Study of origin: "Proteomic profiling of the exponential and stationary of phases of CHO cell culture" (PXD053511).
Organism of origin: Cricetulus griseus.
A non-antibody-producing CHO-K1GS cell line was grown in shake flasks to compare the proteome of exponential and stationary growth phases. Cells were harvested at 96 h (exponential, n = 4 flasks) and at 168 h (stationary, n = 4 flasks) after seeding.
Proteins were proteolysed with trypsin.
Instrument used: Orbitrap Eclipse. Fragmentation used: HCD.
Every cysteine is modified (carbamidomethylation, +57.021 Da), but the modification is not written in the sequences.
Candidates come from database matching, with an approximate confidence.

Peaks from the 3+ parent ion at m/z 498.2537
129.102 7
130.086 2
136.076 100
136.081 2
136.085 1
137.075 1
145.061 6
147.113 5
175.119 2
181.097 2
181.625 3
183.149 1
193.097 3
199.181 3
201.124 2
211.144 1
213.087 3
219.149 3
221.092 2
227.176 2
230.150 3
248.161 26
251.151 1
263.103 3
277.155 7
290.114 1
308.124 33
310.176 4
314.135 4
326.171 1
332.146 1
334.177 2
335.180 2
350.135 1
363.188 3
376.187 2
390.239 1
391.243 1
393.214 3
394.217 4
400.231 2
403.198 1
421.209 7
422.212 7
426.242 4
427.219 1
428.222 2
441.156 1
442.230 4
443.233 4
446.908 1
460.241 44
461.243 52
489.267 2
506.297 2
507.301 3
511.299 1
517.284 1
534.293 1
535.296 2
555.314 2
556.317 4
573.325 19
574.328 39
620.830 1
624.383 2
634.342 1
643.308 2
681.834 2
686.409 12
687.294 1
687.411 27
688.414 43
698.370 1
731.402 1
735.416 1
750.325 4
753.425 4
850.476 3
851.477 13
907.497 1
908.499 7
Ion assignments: y1 = 147.113, y4 = 511.299, y5 = 624.383, y6 = 753.425, y1-H2O = 129.102, y1-NH3 = 130.086, y6-H2O = 735.416, y9-NH3 2+ = 535.296, Y immonium = 136.076
Top hit: YQDAYVELNHIK, 90%
PTMs: none; Precursor error: +2.3 ppm; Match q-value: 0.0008
Another precursor seems to contribute: SGYLLPDTK [z=2] - b2 = 145.061, y2 = 248.161, b3 = 308.124, y3 = 363.188, b4 = 421.209, y4 = 460.241, b5 = 534.293, y5 = 573.325, y6 = 686.409